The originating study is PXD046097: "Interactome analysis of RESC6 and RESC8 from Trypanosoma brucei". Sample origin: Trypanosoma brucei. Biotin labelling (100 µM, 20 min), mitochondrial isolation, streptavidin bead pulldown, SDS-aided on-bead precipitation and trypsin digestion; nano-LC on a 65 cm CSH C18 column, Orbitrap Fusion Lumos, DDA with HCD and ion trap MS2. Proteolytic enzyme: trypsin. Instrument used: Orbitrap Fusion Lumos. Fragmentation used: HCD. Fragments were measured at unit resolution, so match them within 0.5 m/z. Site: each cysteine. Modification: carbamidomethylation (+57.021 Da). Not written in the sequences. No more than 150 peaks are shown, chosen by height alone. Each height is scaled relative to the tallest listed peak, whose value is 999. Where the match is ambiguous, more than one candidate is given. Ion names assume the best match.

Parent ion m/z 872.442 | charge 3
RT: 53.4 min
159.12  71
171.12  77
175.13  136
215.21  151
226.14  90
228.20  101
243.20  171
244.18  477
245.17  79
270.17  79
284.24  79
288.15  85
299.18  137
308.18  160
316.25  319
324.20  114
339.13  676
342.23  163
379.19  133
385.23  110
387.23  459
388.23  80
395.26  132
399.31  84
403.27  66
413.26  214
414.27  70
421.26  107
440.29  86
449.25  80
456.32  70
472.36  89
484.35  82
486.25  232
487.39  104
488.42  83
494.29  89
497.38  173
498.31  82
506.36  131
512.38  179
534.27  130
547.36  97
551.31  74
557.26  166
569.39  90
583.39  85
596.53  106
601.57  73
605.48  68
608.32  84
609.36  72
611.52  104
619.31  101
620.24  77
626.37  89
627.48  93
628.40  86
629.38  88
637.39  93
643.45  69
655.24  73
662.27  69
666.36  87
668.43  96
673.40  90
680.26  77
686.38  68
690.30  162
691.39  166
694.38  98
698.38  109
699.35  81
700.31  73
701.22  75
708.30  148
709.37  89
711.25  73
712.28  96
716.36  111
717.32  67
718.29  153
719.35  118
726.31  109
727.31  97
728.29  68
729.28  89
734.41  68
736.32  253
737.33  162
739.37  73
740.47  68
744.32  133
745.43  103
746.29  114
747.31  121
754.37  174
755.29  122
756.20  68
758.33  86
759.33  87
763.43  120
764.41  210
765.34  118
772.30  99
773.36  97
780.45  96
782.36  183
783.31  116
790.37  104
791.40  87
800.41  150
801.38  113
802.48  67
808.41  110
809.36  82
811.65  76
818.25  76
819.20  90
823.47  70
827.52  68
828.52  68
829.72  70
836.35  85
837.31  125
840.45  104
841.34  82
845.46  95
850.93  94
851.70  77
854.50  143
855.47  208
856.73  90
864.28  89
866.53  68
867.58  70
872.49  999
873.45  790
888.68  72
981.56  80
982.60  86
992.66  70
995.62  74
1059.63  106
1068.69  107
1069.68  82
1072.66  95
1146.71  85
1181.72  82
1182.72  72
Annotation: 244.18 [y2], 440.29 [y4], 497.38 [y5], 800.41 [y8], 1059.63 [y11], 243.20 [b2], 342.23 [b3], 413.26 [b4], 512.38 [b5], 739.37 [b7], 850.93 [b18^2], 324.20 [b3-H2O], 395.26 [b4-H2O], 494.29 [b5-H2O], 414.27 [b4 iso1]
Possible sequences: {"ELVAVVQSTLNGNGSSGSDGM(ox)VGPVPK": "90%"}
PTMs: oxidation on M21
Calculated mass: 2614.2908 Da
Bond coverage: 11 of 26
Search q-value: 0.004
Protein match: Prokaryotic-type class I peptide chain release factors domain-containing protein (Tb10.70.7440, Q38CG3)
Organism: Trypanosoma brucei
Observed mass: 2614.304 Da
Order not shown by the fragments: E1-L2, V6-Q7, S8-S16, G17-S18, G20-V22, P24-V25, P26-K27